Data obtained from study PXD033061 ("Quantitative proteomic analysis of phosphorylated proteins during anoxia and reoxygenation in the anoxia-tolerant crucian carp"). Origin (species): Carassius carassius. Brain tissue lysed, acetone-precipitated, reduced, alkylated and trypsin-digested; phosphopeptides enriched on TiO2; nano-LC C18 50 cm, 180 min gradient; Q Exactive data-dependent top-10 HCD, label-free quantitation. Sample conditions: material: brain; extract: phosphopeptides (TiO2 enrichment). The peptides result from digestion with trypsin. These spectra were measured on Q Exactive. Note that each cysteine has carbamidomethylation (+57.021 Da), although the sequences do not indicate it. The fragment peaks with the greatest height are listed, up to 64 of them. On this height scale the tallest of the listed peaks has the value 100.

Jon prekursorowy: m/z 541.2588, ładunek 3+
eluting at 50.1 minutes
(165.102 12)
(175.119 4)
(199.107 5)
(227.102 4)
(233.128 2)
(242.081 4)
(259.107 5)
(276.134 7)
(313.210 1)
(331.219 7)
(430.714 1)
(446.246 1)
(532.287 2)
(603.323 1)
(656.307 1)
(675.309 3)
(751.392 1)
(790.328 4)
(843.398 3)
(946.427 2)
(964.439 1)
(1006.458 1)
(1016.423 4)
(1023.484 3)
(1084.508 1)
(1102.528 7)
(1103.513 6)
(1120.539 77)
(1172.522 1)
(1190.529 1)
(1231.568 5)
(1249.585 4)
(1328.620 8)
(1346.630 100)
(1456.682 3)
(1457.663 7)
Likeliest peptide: FQPEPYGLEDDRR
Reliability: high
Other contenders: none found
Calculated monoisotopic mass: 1620.7532 Da
Explained intensity: 86%
Backbone bonds with an ion: 8 of 12
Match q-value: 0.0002
Precursor neutral mass: 1620.755 Da
Annotated peaks:
(165.102 12) "n/a"
(175.119 4) "y1"
(199.107 5) "int(PE-CO)"
(227.102 4) "int(PE)"
(233.128 2) "n/a"
(242.081 4) "n/a"
(259.107 5) "b2-NH3"
(276.134 7) "b2"
(313.210 1) "y2-H2O"
(331.219 7) "y2"
(430.714 1) "y7^2"
(446.246 1) "y3"
(532.287 2) "n/a"
(603.323 1) "n/a"
(656.307 1) "n/a"
(675.309 3) "n/a"
(751.392 1) "n/a"
(790.328 4) "n/a"
(843.398 3) "y7-NH3"
(946.427 2) "n/a"
(964.439 1) "n/a"
(1006.458 1) "y8-NH3"
(1016.423 4) "n/a"
(1023.484 3) "y8"
(1084.508 1) "n/a"
(1102.528 7) "y9-H2O"
(1103.513 6) "y9-NH3"
(1120.539 77) "y9"
(1172.522 1) "n/a"
(1190.529 1) "n/a"
(1231.568 5) "y10-H2O"
(1249.585 4) "y10"
(1328.620 8) "y11-H2O"
(1346.630 100) "y11"
(1456.682 3) "y12-H2O"
(1457.663 7) "y12-NH3"